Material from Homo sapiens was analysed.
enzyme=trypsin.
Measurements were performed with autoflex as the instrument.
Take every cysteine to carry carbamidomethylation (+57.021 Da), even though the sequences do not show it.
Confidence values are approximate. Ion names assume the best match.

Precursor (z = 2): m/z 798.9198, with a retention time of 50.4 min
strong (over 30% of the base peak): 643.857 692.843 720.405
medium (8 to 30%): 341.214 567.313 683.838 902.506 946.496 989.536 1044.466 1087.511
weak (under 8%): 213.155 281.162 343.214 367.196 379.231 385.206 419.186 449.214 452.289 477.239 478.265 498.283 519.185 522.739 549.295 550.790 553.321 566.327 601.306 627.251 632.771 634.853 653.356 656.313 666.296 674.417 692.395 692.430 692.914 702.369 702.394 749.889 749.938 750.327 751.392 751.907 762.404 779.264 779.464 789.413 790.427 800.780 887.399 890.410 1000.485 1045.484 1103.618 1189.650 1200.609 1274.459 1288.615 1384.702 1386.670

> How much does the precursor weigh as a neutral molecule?
It is 1595.825 Da, since (m/z − 1.00728) × 2 gives that value.

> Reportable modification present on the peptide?
Yes, record phosphorylation on S8.

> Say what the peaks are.
y_13 2+ at 692.843 | y_13-H3PO4 2+ at 643.857 | y_7 at 720.405 | y_3 at 341.214 | y_10 at 1087.511 | y_13-H2O 2+ at 683.838 | y_10-H3PO4 at 989.536 | y_9-H3PO4 at 902.506 | internal PSIS at 385.206 | y_11 at 1200.609 | y_8 at 887.399 | y_13 at 1384.702 | b_7-H2O at 692.430 | y_8-H3PO4 at 789.413 | y_9 at 1000.485 | b_8-H3PO4 at 779.464 | y_5-NH3 at 549.295 | y_12-H3PO4 at 1189.650 | y_5 at 566.327 | prec-H3PO4 2+ at 749.938 | b_4-H2O at 379.231

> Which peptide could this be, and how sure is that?
VLPSISLS[Phospho]PGPQPPK
Assignment confidence: very high, 99%

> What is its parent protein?
Cell cycle checkpoint control protein RAD9A (RAD9A, Q99638), residues 321 to 335.

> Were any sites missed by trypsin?
Zero missed sites.

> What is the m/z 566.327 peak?
Peak m/z 566.327 -> y_5: the last 5 residues (PQPPK), charge 1+.

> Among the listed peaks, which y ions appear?
y3, y5, y7, y8, y9, y10, y11 and y13.